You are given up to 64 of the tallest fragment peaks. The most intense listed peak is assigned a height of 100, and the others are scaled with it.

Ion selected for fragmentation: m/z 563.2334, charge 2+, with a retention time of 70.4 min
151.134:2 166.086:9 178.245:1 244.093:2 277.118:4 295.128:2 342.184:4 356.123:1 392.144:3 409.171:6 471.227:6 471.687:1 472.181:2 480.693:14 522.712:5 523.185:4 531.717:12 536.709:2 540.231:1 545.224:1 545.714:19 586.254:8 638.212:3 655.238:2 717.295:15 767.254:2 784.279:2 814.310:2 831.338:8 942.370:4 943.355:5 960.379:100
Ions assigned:
166.086 y1
295.128 y2
409.171 y3
655.238 y5
784.279 y6
342.184 b3
471.227 b4
586.254 b5
717.295 b6
831.338 b7
960.379 b8
277.118 y2-H2O
392.144 y3-NH3
523.185 y4-NH3
638.212 y5-NH3
767.254 y6-NH3
814.310 b7-NH3
942.370 b8-H2O
943.355 b8-NH3
244.093 int. NE
Best hit: MPLEDMNEF [probable]
Chemical formula: C48H72N10O17S2 | Calculated mass: 1124.4518 Da | Precursor error: +0.4 ppm | Intensity explained: 75% | Cleavages seen: 6 of 8 | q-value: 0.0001 | Source protein: Replication protein A 32 kDa subunit (RPA2, P15927) | Residues: 147-155 | Taxon: Homo sapiens

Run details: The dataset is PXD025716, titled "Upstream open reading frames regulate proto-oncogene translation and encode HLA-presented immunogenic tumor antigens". The specimen is from Homo sapiens. Sample details: material: CD34-enriched hematopoietic progenitor cells from mobilized blood; clinical group: benign (no hematological malignancy); extract: HLA class I peptides (W6/32 immunoaffinity); method: nano-LC-MS/MS, Orbitrap Fusion Lumos, CID, positive. Sample preparation did not include digestion with a protease. Peptides were fragmented with CID.